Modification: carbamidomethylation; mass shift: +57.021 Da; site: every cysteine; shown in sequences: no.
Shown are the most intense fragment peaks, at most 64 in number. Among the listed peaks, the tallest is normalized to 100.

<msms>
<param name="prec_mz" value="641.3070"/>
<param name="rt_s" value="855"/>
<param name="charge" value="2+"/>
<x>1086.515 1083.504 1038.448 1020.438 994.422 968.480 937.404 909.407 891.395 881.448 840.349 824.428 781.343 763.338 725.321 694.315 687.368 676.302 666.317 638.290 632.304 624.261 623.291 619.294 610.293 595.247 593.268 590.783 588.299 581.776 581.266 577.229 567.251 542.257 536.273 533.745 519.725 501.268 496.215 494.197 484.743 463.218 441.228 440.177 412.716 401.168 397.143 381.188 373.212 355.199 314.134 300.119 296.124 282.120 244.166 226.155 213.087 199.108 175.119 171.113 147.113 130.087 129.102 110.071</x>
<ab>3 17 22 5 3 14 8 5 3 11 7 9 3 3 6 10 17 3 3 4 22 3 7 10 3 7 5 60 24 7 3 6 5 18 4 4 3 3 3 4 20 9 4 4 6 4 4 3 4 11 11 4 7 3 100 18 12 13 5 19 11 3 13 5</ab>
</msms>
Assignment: TPDSGHVSQEPK
Posterior probability: 0.99
PTMs: none
Elemental formula: C53H84N16O21
Precursor error: -0.2 ppm
Share of listed intensity explained: 86%
Bonds covered: 11 of 11
Residues the ladder does not order: none
What each peak is: 147.113 y1; 244.166 y2; 373.212 y3; 501.268 y4; 588.299 y5; 687.368 y6; 824.428 y7; 412.716 y7^2+; 881.448 y8; 441.228 y8^2+; 968.480 y9; 484.743 y9^2+; 1083.504 y10; 542.257 y10^2+; 590.783 y11^2+; 199.108 b2; 314.134 b3; 401.168 b4; 595.247 b6; 694.315 b7; 781.343 b8; 909.407 b9; 1038.448 b10; 519.725 b10^2+; 129.102 y1-H2O; 130.087 y1-NH3; 226.155 y2-H2O; 355.199 y3-H2O; 533.745 y10-NH3^2+; 581.776 y11-H2O^2+; 296.124 b3-H2O; 440.177 b5-H2O; 676.302 b7-H2O; 763.338 b8-H2O; 891.395 b9-H2O; 1020.438 b10-H2O; 171.113 a2; 567.251 a6; 666.317 a7; 632.304 precursor-H2O^2+; 213.087 internal-PD; 282.120 internal-SGH; 300.119 internal-PDS; 381.188 internal-SGHV; 494.197 internal-PDSGH; 593.268 internal-PDSGHV; 110.071 imm. H

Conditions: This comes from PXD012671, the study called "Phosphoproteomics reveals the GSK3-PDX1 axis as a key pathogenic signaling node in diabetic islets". Organisms in this study: Homo sapiens and Mus musculus. Sample details: material: pancreatic islets. Proteolysis: trypsin. Run on Q Exactive, fragmented with HCD.